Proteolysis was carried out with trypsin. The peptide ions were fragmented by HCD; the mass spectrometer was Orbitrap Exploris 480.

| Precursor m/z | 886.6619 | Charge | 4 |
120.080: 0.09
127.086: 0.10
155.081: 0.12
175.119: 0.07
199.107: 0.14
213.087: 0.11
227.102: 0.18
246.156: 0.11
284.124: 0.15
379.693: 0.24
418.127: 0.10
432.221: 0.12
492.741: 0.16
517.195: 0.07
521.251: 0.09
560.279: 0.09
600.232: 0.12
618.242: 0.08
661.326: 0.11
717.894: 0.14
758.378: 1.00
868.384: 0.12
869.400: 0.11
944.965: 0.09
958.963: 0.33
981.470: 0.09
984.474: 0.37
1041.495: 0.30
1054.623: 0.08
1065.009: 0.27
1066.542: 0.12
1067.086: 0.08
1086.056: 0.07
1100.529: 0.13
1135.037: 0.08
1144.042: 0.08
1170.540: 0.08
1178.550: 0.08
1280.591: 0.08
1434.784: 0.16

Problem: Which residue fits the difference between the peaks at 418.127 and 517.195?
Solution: Subtraction gives 99.068, which matches the residue mass of valine (V) (99.068).

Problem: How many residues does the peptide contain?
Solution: 32 residues.

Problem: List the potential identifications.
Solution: (+42.01)-MEDVTLHIVERPYSGFPDASSEGPEPTQGEAR
Certainty: 99%

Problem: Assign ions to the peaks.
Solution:
120.080,imm. F
127.086,int GP-CO
155.081,int GP
175.119,y1
199.107,int PT
213.087,int PD
227.102,int PE
246.156,y2
284.124,int PDA
379.693,y7++
418.127,b3
432.221,y4
492.741,y9++
517.195,b4
521.251,y10++
560.279,y5
600.232,b5-H2O
618.242,b5
661.326,y6
758.378,y7
868.384,b7
958.963,b16++
981.470,b8
984.474,y9
1041.495,y10
1065.009,b18++
1100.529,b19++
1135.037,b20-H2O++
1144.042,b20++
1170.540,y11
1178.550,b21-H2O++
1280.591,b23++

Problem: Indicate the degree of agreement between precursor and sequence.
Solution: That is an error of -2.1 ppm, since the calculated m/z is 886.6638.

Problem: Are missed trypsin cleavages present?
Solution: Missed cleavages: none.

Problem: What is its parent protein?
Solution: Caveolae-associated protein 1 (Cavin1, O54724), residues 1 to 32.